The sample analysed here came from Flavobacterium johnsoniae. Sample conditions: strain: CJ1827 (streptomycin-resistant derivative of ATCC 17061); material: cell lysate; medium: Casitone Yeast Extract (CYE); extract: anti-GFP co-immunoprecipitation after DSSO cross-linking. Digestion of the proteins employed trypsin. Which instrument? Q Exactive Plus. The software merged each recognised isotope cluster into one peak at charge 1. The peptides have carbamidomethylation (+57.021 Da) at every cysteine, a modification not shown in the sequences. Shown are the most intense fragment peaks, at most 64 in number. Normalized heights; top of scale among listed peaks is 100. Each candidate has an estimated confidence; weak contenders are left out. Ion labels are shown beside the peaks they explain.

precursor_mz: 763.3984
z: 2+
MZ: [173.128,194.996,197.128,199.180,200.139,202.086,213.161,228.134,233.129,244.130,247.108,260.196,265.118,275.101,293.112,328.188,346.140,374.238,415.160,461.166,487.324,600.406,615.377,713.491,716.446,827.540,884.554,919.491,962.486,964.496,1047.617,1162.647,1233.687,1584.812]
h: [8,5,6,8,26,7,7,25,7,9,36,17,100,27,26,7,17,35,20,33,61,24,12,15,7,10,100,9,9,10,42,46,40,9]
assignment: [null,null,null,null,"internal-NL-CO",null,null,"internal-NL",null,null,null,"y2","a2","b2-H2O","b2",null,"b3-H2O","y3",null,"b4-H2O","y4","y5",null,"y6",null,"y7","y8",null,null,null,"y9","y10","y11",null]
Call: EYADYGNLILNLK (0.99)
Chemical formula: C70H108N16O22
Calculated monoisotopic mass: 1524.7824 Da
Precursor error: -0.1 ppm
Explained intensity: 79%
Bonds covered: 10 of 12
Protein: Hypothetical lipoprotein (Fjoh_0663, A5FM71)
Taxon: Flavobacterium johnsoniae
Residues the ladder does not order: E1-Y2, L12-K13